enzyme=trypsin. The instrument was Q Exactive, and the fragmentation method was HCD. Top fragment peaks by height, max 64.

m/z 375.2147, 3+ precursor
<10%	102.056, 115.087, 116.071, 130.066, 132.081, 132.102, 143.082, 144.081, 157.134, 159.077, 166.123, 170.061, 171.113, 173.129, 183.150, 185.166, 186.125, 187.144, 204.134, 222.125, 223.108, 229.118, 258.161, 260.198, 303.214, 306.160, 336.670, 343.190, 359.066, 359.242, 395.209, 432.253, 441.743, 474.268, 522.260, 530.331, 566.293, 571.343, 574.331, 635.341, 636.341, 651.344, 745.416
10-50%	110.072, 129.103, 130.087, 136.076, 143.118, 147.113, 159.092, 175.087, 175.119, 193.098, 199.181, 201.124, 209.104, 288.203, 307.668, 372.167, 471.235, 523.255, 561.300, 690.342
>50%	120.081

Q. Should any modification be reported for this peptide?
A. No.

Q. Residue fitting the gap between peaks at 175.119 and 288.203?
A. The gap amounts to 113.084; the matching residue is leucine or isoleucine (L/I) at residue mass 113.084.

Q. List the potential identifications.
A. AAVHALSDALR (confidence 99%)

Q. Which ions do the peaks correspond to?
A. {"immonium H": 110.072, "a(2)": 115.087, "b(2)": 143.082, "y(1)": 175.119, "y(2)": 288.203, "y(3)": 359.242, "y(8)^2": 441.743, "y(4)": 474.268, "y(5)": 561.300, "y(7)": 745.416}

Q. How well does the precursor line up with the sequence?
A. Expected m/z 375.2121; deviation +6.9 ppm.

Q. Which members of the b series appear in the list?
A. b2.

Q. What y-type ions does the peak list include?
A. y1, y2, y3, y4, y5, y7 and y8.